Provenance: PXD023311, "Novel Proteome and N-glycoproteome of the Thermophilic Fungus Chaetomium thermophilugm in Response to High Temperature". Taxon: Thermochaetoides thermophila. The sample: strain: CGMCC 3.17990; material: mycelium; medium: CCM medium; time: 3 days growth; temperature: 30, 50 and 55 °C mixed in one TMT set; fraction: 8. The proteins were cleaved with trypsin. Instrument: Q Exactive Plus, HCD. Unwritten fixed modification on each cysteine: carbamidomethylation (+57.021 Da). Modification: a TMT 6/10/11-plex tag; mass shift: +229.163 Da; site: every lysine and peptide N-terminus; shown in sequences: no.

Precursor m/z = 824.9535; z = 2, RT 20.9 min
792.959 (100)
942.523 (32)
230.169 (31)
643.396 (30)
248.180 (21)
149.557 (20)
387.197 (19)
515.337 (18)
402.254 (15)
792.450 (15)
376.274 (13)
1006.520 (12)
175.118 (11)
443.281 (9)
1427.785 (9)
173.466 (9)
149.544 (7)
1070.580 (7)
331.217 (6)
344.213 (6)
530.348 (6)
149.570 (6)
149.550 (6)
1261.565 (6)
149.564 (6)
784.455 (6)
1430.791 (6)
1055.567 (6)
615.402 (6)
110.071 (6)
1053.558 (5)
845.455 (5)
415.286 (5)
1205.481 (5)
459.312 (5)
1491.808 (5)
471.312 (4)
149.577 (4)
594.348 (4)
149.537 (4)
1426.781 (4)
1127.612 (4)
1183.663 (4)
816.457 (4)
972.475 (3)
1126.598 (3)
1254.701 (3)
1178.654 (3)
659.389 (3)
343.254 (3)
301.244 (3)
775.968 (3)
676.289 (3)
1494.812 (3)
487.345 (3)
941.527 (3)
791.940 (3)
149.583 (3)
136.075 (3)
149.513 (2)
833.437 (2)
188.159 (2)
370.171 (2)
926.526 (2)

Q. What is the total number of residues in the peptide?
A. Peptide length = 10 residues.

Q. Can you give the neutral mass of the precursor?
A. Multiplying (m/z − 1.00728) by 2 gives a neutral mass of 1647.892 Da.

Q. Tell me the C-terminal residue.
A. That is lysine (K).

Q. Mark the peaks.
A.
* 376.27 = y1 +K
* 594.35 = y3 +AM[+15.9949]
* 1006.52 = y6 +PWE
* 331.22 = b1 +T
* 402.25 = b2 +A
* 515.34 = b3 +I
* 643.40 = b4 +Q
* 926.53 = b6 +PW
* 1055.57 = b7 +E
* 1126.60 = b8 +A
* 459.31 = y2-CH4SO
* 530.35 = y3-CH4SO
* 659.39 = y4-CH4SO
* 942.52 = y6-CH4SO
* 1070.58 = y7-CH4SO
* 1183.66 = y8-CH4SO
* 1254.70 = y9-CH4SO
* 487.35 = a3
* 615.40 = a4
* 792.96 = precursor-CH4SO²⁺
* 230.17 = cleaved tag

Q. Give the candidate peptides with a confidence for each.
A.
1. TAIQPWEAM[+15.9949]K: fairly high

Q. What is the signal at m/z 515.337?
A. The peak at m/z 515.337 is the ion b3, which here means the first 3 residues (TAI), charge 1+.